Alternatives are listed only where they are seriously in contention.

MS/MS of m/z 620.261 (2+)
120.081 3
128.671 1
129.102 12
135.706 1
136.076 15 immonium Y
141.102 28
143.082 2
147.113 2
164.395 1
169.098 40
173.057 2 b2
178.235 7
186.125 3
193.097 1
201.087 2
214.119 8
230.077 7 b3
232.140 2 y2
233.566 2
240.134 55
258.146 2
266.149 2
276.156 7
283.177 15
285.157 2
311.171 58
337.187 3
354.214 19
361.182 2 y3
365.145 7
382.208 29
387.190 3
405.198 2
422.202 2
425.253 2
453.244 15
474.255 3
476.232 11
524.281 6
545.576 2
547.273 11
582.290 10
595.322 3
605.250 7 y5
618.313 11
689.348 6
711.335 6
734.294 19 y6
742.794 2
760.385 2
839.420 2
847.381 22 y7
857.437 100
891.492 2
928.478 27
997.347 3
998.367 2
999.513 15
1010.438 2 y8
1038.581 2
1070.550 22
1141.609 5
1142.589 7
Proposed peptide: DGGYLEEDEGR
Match probability: 90%
Modifications: none
Elemental formula: C50H74N14O23
Share of listed intensity explained: 12%
Backbone bonds with an ion: 7 of 10
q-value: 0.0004
Protein match: Probable arginine--tRNA ligase, cytoplasmic (LOC113497820, A0A7E5VYG1)
Location: 373-383
Measured neutral mass: 1238.507 Da
Residues whose order the peaks leave open: D1-G2, E7-D8, G10-R11

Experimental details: Species listed for the study: Spodoptera frugiperda and Trichoplusia ni. Recorded for this sample: strain: High Five; material: cells; extract: tryptic peptides, high pH reversed-phase prefractionated; method: MaxQuant Andromeda peak list, HCD FTMS. Digestion: trypsin. Peaks come from MaxQuant's processed lists, in which most multiply charged fragments are given as 1+.